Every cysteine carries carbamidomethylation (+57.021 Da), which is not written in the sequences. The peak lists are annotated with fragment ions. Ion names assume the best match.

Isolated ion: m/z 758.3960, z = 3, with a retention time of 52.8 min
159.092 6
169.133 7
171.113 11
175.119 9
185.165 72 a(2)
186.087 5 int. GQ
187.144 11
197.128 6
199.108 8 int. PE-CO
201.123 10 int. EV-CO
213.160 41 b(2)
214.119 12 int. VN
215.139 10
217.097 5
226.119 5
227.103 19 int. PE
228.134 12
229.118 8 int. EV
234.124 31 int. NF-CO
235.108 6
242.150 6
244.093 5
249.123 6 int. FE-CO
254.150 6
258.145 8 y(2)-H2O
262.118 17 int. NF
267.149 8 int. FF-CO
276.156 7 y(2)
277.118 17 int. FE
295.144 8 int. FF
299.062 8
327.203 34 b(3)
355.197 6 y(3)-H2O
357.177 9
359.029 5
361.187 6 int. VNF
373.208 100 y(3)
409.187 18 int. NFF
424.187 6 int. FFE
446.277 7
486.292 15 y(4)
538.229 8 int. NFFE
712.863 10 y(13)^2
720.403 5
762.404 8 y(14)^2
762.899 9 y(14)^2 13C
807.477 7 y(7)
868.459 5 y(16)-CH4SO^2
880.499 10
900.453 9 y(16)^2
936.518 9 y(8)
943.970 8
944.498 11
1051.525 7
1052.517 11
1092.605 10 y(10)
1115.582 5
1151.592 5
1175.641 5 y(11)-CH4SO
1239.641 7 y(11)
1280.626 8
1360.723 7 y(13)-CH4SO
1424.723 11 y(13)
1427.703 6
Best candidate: IVNFFEVGQM[Oxidation]GVEHALLPEK - high, 99%
Precursor mass error: +4.4 ppm
Cleavages seen: 12 of 19
Taxon: Acetivibrio thermocellus
Specificity: one end was not made by the enzyme
Stretches of unproven order: I1-V2, F5-E6, G8-Q9, G11-V12, H14-L16, E19-K20

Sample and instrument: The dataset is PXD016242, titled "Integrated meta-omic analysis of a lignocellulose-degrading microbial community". Cells separated from substrate by centrifugation, bead-beating lysis, SDS-PAGE with each lane cut into 16 slices, in-gel trypsin digestion, C18 desalting; nanoLC-MS/MS on Q Exactive, 90 min gradient, data-dependent top-10, label-free quantification. The digesting enzyme was trypsin. Tandem mass spectra were obtained on Q Exactive by means of HCD fragmentation.